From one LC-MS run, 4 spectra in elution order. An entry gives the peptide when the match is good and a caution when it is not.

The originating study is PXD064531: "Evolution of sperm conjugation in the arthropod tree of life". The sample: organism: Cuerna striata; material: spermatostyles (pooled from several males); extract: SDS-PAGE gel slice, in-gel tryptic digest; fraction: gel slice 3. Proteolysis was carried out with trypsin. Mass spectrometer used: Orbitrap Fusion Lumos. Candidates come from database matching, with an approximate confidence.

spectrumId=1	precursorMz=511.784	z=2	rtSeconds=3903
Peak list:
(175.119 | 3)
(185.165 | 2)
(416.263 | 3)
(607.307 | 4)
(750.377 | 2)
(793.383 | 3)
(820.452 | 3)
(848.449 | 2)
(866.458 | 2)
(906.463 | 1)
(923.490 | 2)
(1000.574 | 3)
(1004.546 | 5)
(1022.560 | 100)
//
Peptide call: VLSIGDGIAR with a sodium ion in place of a proton (+21.982 Da) (unlocalised)
Posterior probability: 0.40
Peak annotations: 175.12 (y1) | 185.17 (a2) | 416.26 (y4) | 607.31 (b6) | 793.38 (y8-NH3) | 820.45 (a9) | 848.45 (b9) | 906.46 (y9-NH3) | 923.49 (y9) | 1022.56 (precursor)

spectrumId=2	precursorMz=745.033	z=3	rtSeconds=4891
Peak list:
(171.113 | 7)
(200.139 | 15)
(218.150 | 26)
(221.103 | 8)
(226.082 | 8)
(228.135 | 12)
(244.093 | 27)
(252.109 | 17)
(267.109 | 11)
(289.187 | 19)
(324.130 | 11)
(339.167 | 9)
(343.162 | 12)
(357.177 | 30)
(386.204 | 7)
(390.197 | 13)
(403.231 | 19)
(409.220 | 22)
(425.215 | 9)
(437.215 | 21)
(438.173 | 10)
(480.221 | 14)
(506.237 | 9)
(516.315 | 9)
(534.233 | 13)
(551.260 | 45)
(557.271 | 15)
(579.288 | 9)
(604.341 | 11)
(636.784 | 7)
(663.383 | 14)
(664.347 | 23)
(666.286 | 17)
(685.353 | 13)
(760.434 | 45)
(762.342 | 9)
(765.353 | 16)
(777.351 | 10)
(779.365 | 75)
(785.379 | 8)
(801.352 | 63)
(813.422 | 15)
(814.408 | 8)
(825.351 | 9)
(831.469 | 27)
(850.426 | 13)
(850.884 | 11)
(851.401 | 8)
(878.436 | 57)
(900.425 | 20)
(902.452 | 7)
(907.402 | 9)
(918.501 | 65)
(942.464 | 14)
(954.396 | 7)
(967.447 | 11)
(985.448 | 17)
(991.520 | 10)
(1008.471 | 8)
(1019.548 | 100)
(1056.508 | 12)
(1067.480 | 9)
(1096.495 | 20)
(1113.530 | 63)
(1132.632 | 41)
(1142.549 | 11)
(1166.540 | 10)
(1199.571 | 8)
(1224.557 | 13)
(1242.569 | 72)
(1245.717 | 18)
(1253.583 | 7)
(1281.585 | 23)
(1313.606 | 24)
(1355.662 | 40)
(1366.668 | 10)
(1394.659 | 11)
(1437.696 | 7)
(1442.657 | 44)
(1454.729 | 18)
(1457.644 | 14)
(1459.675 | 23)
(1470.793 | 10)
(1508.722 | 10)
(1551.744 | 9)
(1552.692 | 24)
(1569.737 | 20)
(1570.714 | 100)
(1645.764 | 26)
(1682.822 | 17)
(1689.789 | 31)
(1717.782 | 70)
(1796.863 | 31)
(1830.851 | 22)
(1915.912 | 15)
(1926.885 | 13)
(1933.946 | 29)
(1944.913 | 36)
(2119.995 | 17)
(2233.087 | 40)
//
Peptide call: LGEHNIDVLEGNEQFINAAK + a sodium ion in place of a proton (+21.982 Da) (site open)
Posterior probability: 0.90
Peak annotations: 171.11 (b2) | 200.14 (y2-H2O) | 218.15 (y2) | 226.08 (internal-NE-H2O) | 228.14 (internal-NI) | 244.09 (internal-NE) | 252.11 (internal-HN) | 267.11 (internal-EH) | 289.19 (y3) | 324.13 (internal-GEH) | 343.16 (internal-NID) | 386.20 (y4-NH3) | 403.23 (y4) | 409.22 (a4) | 437.22 (b4) | 438.17 (internal-GEHN) | 480.22 (internal-HNID) | 516.32 (y5) | 534.23 (b5-NH3) | 551.26 (b5) | 663.38 (y6) | 664.35 (b6) | 762.34 (b7-NH3) | 777.35 (b14-NH3++) | 779.37 (b7) | 785.38 (y14++) | 850.88 (b15-NH3++) | 878.44 (b8) | 991.52 (b9) | 1008.47 (b18++) | 1142.55 (b10) | 1199.57 (b11) | 1224.56 (y11-H2O) | 1242.57 (y11) | 1313.61 (b12) | 1355.66 (y12) | 1437.70 (y13-NH3) | 1442.66 (b13) | 1454.73 (y13) | 1551.74 (y14-H2O) | 1552.69 (b14-H2O) | 1569.74 (y14) | 1570.71 (b14) | 1682.82 (y15) | 1689.79 (a15) | 1717.78 (b15) | 1796.86 (y16) | 1830.85 (b16) | 1915.91 (y17-H2O) | 1926.89 (b17-H2O) | 1933.95 (y17) | 1944.91 (b17) | 2120.00 (y19) | 2233.09 (precursor)

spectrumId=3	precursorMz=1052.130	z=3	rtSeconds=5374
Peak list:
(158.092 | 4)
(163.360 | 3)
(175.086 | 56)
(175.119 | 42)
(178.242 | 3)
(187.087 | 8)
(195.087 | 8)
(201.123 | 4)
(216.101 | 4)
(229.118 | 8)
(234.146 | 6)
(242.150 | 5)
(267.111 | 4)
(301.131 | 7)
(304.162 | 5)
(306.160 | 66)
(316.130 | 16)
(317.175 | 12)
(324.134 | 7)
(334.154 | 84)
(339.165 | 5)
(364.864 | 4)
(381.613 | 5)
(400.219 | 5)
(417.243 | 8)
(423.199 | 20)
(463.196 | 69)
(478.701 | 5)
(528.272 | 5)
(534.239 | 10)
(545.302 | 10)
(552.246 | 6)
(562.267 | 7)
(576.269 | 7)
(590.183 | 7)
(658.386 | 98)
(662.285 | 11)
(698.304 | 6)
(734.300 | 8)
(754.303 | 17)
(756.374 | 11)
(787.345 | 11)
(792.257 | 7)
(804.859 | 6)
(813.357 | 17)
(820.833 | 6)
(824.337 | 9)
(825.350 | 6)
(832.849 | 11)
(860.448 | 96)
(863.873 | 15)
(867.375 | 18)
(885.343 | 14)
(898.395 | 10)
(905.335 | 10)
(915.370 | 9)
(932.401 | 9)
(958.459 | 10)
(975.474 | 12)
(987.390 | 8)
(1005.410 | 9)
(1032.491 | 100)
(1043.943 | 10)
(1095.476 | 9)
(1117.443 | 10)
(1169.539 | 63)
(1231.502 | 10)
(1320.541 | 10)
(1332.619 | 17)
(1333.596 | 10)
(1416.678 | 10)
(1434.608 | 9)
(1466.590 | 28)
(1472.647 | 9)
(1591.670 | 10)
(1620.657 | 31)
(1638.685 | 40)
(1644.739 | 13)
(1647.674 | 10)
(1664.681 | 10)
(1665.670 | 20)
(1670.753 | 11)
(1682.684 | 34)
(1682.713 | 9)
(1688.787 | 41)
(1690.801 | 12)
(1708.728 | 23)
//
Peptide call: FWEVISDEHGIDPTGTYHGDSDLQLER, carrying a potassium ion in place of a proton (+37.956 Da) at an undetermined site
Posterior probability: 0.90
Peak annotations: 158.09 (y1-NH3) | 175.12 (y1) | 195.09 (internal-HG) | 201.12 (internal-IS) | 229.12 (internal-EV) | 242.15 (internal-LQ) | 301.13 (internal-YH) | 304.16 (y2) | 306.16 (a2) | 316.13 (internal-WE) | 334.15 (b2) | 400.22 (y3-NH3) | 417.24 (y3) | 423.20 (internal-HGID) | 463.20 (b3) | 528.27 (y4-NH3) | 545.30 (y4) | 562.27 (b4) | 576.27 (y10-H2O++) | 658.39 (y5) | 756.37 (y6-NH3) | 832.85 (b14++) | 860.45 (y7) | 915.37 (b7) | 958.46 (y8-NH3) | 975.47 (y8) | 1032.49 (y9) | 1169.54 (y10) | 1231.50 (y22-H2O++) | 1332.62 (y11) | 1466.59 (b12) | 1664.68 (b14) | 1670.75 (y15-H2O) | 1688.79 (y15)

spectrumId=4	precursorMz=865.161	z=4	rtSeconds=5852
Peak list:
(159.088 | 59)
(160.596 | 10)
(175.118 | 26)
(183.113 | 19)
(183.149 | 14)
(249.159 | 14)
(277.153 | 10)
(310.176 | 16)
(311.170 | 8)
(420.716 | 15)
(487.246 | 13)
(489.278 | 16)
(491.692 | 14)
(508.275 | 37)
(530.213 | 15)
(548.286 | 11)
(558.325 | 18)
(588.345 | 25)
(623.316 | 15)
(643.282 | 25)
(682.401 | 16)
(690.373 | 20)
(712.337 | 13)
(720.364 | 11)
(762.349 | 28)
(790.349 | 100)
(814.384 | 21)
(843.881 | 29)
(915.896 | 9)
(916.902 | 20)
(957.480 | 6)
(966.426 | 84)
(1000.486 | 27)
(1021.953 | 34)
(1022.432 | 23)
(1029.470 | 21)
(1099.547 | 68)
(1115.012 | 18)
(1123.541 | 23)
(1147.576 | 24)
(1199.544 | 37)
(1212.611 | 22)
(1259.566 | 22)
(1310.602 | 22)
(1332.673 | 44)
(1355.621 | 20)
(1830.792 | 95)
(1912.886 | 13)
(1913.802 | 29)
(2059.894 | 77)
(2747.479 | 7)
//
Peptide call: LYNDHFPLVIWQTGSGTQSNMNTNEVISNR plus a sodium ion in place of a proton (+21.982 Da), site not determined
Posterior probability: 0.40
Peak annotations: 175.12 (y1) | 249.16 (a2) | 277.15 (b2) | 489.28 (y4) | 588.35 (y5) | 643.28 (b5) | 790.35 (b6) | 843.88 (y15++) | 915.90 (y17++) | 966.43 (y18++) | 1000.49 (b8) | 1021.95 (y19-NH3++) | 1099.55 (b9) | 1199.54 (y10) | 1830.79 (y17) | 2059.89 (y19)